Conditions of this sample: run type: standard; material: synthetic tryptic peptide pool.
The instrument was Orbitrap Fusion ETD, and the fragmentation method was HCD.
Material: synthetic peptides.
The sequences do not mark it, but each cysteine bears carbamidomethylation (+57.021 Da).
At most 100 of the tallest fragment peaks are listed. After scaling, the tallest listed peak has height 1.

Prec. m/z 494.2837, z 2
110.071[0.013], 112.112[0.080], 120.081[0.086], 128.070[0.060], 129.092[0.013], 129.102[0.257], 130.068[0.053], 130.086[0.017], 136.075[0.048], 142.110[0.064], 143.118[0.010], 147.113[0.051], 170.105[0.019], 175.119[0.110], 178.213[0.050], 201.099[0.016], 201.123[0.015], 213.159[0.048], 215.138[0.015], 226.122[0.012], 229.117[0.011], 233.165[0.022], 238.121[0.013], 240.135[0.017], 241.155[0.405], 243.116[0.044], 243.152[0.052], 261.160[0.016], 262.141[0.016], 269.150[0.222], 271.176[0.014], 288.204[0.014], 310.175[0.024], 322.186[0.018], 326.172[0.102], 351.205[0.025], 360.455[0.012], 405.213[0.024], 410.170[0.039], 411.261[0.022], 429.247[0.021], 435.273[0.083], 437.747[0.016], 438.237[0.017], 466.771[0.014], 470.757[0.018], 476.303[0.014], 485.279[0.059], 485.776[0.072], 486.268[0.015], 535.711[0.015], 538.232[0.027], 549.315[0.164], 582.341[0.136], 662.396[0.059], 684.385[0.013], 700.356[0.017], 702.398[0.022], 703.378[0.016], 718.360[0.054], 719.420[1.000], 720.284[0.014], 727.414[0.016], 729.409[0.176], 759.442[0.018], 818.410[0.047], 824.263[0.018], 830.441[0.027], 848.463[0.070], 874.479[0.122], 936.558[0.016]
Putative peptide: [+26.0157]-IEGLNFIR [favoured]
Peaks accounted for:
112.112 a1
120.081 immonium F
175.119 y1
233.165 internal-FI-CO
241.155 a2
261.160 internal-FI
269.150 b2
271.176 y2-NH3
288.204 y2
326.172 b3
435.273 y3
485.279 parent-H2O^2
485.776 parent-NH3^2
549.315 y4
662.396 y5
702.398 y6-NH3
719.420 y6
848.463 y7